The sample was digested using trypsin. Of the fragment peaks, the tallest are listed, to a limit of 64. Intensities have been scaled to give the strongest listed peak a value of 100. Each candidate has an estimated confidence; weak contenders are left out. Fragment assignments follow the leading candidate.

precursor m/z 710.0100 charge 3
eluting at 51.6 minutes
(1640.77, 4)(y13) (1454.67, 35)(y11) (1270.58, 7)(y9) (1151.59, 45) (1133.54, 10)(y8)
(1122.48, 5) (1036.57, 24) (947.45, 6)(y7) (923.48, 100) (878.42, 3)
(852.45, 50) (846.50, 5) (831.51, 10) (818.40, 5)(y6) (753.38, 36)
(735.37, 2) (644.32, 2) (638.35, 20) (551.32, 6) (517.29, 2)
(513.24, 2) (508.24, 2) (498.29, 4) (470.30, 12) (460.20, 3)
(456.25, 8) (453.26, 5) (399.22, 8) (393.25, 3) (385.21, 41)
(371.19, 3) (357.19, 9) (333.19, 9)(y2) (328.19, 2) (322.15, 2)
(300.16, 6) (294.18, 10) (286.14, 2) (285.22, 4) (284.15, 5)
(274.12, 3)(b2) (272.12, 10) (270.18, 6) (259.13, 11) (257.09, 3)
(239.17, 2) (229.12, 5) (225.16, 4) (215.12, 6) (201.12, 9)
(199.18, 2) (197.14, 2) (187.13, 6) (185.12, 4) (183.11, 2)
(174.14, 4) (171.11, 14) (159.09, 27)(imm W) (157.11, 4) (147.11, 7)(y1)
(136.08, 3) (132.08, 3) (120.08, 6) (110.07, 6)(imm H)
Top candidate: WSTISVPSHWELQEDWK 99%
Calculated monoisotopic mass: 2127.0062 Da
Explained intensity: 18%
Cleavages seen: 9 of 16
Observed mass: 2127.008 Da
Another precursor seems to contribute: LGVDIAVDSTGVFK, charge 2, m/z 710.89; its peaks: b2 171.11, b3 270.18, y2 294.18, b4 385.21, y3 393.25, b5 498.29, y5 551.32, y6 638.35, y7 753.38, y8 852.45, y9 923.48, y10 1036.57, y11 1151.59